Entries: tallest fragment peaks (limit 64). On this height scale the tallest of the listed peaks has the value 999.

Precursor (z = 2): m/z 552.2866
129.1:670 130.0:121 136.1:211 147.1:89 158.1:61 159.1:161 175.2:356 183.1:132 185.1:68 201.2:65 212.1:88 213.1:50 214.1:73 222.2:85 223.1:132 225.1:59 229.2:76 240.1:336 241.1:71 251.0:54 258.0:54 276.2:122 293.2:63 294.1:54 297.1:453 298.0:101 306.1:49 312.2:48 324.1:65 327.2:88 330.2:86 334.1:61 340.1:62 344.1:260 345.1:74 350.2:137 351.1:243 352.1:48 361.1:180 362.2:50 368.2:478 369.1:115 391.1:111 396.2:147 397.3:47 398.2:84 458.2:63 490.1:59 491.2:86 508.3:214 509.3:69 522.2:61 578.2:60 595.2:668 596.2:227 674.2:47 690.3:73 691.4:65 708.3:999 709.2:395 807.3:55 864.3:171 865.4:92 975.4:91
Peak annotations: 158.1 = y1-NH3 | 159.1 = imm(W) | 175.2 = y1 | 212.1 = a2 | 222.2 = b2-H2O | 223.1 = b2-NH3 | 240.1 = b2 | 297.1 = b3 | 344.1 = y2-NH3 | 361.1 = y2 | 362.2 = y2 M+1 | 396.2 = b4 | 397.3 = b4 M+1 | 490.1 = y3-H2O | 491.2 = b5-H2O or y3-NH3 | 508.3 = y3 | 595.2 = y4 | 690.3 = y5-H2O | 708.3 = y5 | 709.2 = y5 M+1 | 864.3 = y7 | 865.4 = y7 M+1 | 975.4 = y8-NH3
Peptide: [-18.0106]-EQGVLSFWR - 99%
Molecular formula: C52H74N14O13 | Theoretical neutral mass: 1102.5560 Da | Precursor error: +2.4 ppm | Explained intensity: 53% | Organism: Mus musculus | Neutral mass: 1102.559 Da | Order taken from the database: E1-Q2

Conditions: Species sampled: Mus musculus. The sample: material: spinal cord lysate; extract: SDS-PAGE gel slice, in-gel trypsin digest. These spectra were measured on Orbitrap Fusion Lumos. Expect fragment mass errors of up to 0.5 m/z.